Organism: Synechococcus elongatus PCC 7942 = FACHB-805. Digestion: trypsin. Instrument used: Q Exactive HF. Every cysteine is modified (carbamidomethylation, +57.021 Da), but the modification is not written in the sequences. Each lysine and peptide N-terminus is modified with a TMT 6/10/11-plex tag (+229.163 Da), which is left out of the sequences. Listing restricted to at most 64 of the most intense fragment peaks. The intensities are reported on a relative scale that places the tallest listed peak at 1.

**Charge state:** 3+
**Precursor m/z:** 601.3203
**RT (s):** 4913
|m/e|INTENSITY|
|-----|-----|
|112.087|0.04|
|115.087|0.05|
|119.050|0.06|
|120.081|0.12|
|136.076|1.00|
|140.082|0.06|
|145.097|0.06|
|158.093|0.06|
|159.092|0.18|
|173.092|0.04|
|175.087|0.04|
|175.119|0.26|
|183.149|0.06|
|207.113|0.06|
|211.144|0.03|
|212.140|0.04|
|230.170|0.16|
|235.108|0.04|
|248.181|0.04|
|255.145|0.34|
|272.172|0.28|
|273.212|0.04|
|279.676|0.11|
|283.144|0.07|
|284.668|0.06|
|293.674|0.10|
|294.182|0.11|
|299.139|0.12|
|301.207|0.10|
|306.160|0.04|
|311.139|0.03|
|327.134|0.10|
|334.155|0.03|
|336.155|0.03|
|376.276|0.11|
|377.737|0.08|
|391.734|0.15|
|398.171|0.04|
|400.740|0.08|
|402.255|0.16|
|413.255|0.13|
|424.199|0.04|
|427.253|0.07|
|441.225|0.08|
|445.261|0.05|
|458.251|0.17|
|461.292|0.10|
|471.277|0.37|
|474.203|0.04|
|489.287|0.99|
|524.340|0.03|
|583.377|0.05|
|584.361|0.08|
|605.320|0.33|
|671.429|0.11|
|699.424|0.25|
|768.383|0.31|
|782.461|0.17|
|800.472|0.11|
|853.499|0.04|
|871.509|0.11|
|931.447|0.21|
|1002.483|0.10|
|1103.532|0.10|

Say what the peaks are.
[(175.119, "y_1"), (272.172, "y_2"), (458.251, "y_3"), (605.320, "y_4"), (768.383, "y_5"), (931.447, "y_6"), (1002.483, "y_7"), (1103.532, "y_8"), (301.207, "b_1"), (402.255, "b_2"), (489.287, "b_3"), (699.424, "b_5"), (800.472, "b_6"), (871.509, "b_7"), (158.093, "y_1-NH3"), (255.145, "y_2-NH3"), (441.225, "y_3-NH3"), (471.277, "b_3-H2O"), (782.461, "b_6-H2O"), (853.499, "b_7-H2O"), (273.212, "a_1"), (461.292, "a_3"), (671.429, "a_5"), (145.097, "TA-CO internal"), (173.092, "TA internal"), (183.149, "PL-CO internal"), (207.113, "AY-CO internal"), (211.144, "PL internal"), (235.108, "AY internal"), (283.144, "YF-CO internal"), (299.139, "YY-CO internal"), (306.160, "FW-CO internal"), (311.139, "YF internal"), (327.134, "YY internal"), (334.155, "FW internal"), (336.155, "TAY internal"), (398.171, "AYY internal"), (474.203, "YYF internal"), (112.087, "immonium R-NH3"), (120.081, "immonium F"), (136.076, "immonium Y"), (159.092, "immonium W"), (230.170, "whole tag")]

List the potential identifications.
ATSPLTAYYFWPR
Posterior probability: 99%

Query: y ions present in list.
y1, y2, y3, y4, y5, y6, y7 and y8.

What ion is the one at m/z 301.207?
Ion b_1 is the peak at m/z 301.207: the first residue (A), charge 1+.